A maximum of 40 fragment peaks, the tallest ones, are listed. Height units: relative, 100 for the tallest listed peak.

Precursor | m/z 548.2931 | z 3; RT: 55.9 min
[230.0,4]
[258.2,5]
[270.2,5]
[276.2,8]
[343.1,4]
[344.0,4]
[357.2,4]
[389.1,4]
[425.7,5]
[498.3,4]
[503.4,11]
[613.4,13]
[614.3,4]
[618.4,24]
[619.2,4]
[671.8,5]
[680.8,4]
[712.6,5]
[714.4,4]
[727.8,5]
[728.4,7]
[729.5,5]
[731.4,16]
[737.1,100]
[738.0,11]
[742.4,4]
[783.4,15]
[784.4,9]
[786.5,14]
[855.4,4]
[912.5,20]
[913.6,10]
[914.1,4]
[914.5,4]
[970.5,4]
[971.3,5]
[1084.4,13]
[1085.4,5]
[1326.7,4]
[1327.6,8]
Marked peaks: y2+ +EK (276.2); y4+ +NI (503.4); y5+ +D (618.4); y6+ +L (731.4); y12++ (737.1); y13++ +V (786.5); b7+ (783.4); b8+ +E (912.5); y2-H2O+ (258.2); y6-NH3+ (714.4); y5+ iso1 (619.2); b7+ iso1 (784.4); b8+ iso1 (913.6)
Proposed peptide: AVIRLDDELDNIEK
Confidence: confident, 99%
Monoisotopic mass: 1641.8574 Da
Precursor mass error: +0.1 ppm
Explained intensity: 62%
Cleavages seen: 7 of 13
Precursor neutral mass: 1641.857 Da
Order not fixed by the main ion series: I3-D7, N11-I12, E13-K14

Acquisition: Derived from Arabidopsis thaliana. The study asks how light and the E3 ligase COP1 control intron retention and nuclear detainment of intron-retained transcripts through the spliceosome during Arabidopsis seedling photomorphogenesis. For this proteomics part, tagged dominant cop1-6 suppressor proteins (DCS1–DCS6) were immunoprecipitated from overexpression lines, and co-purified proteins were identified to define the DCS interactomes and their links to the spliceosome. The sample: genotype: DCS6 overexpression (YFP tag); treatment: immunoprecipitation bait DCS6 (YFP tag). Proteins were subjected to digestion with trypsin. The measurements used Orbitrap Fusion as the mass spectrometer and HCD for fragmentation. MS2 resolution: low (0.5 m/z tolerance).